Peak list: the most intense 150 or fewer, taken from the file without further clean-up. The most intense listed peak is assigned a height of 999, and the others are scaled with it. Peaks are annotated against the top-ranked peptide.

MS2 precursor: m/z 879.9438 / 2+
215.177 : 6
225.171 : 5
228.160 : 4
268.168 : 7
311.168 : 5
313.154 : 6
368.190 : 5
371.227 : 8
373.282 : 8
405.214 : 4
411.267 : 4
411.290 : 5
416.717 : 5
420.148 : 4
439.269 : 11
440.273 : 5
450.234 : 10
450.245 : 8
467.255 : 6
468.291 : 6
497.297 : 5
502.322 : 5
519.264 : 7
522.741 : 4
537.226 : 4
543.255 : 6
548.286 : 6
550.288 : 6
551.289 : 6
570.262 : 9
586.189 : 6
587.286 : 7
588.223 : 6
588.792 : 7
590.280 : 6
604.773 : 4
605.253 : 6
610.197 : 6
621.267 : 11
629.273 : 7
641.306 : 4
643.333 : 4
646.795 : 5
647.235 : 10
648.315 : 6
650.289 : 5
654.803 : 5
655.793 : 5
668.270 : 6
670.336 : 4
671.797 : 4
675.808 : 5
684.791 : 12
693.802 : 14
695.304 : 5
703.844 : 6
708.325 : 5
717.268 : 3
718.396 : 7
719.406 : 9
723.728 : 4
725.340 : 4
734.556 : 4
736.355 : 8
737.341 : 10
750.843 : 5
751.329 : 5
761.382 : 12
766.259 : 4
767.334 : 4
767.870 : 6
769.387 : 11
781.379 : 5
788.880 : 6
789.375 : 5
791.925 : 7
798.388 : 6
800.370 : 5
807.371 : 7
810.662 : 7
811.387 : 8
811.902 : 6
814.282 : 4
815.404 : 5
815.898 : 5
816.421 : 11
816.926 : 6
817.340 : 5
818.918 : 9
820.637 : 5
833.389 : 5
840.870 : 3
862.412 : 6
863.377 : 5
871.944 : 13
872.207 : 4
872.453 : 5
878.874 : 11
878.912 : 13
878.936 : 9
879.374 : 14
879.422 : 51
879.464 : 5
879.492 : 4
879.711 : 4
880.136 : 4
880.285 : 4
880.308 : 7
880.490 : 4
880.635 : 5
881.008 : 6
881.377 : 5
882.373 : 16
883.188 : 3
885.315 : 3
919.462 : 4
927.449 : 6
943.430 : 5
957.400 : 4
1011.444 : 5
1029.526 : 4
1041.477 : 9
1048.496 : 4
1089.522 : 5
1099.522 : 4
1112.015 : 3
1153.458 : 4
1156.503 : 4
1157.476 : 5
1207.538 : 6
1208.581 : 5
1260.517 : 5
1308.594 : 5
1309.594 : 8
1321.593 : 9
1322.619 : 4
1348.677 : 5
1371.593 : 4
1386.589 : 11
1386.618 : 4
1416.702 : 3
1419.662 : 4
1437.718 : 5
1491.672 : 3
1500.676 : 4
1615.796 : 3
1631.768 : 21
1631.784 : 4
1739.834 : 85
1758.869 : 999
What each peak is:
373.28 y3
502.32 y4
718.40 y6
1089.52 y9
1419.66 y12
815.90 y14 2+
439.27 b4
670.34 b6
798.39 b7
1041.48 b9
629.27 b11 2+
1386.59 b12
693.80 b12 2+
815.40 y7-H2O
807.37 y14-NH3 2+
781.38 b7-NH3
684.79 b12-H2O 2+
1758.87 parent
440.27 b4 M+1
Candidate: KPNVGC(+71.04)QQDSEELLK
Confidence: 60%

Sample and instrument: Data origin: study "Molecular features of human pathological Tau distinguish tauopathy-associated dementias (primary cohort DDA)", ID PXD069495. The analysed material came from Homo sapiens. Sample conditions: material: cerebral cortex; clinical group: Alzheimer disease; extract: sarkosyl-insoluble fraction. The digestion used trypsin. Spectrometer: timsTOF Pro.